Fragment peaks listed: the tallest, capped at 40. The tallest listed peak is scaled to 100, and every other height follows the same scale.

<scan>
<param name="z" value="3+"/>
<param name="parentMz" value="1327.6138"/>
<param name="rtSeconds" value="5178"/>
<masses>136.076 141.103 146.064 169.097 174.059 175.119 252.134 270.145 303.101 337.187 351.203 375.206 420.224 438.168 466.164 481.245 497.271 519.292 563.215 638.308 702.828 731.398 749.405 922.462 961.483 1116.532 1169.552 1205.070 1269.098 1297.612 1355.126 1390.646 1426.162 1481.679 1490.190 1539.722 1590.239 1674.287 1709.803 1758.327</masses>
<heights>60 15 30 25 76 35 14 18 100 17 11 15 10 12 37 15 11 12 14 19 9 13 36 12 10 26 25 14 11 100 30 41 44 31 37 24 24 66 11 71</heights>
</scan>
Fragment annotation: {"136.076": "imm Y", "141.103": "internal PA-CO", "146.064": "a1", "169.097": "internal PA", "174.059": "b1", "175.119": "y1", "252.134": "internal PAT-H2O", "270.145": "internal PAT", "303.101": "b2", "337.187": "internal PAPA", "375.206": "y6^2", "438.168": "a3", "466.164": "b3", "481.245": "y8^2", "497.271": "internal PATVQ", "563.215": "b4", "638.308": "y11^2", "702.828": "y12^2", "731.398": "y6-H2O", "749.405": "y6", "961.483": "y8", "1169.552": "y21^2", "1205.070": "y22^2", "1269.098": "y24^2", "1297.612": "y25^2", "1355.126": "y26^2", "1390.646": "y27^2", "1426.162": "y28^2", "1481.679": "y29-NH3^2", "1490.190": "y29^2", "1539.722": "y30^2", "1590.239": "y31^2", "1674.287": "y33^2", "1709.803": "y34^2", "1758.327": "y35^2"}
Rank 1: [Acetyl]-MEYPAPATVQAADGGAAGPYSSSELLEGQEPDGVRFDR, 0.99
Mods: acetylation on the N-terminus
Chemical formula: C171H258N46O62S
Calculated mass: 3979.8170 Da
Error: +0.6 ppm
Bond coverage: 20 of 37
From protein: Zinc finger protein 346 (ZNF346, Q9UL40)
Taxon: Homo sapiens
Precursor neutral mass: 3979.820 Da

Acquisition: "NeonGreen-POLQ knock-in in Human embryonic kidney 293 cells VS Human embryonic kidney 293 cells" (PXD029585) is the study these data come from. Species sampled: Homo sapiens. Enzymatic digestion was performed using trypsin. MS/MS on Orbitrap Exploris 480, fragmentation by HCD.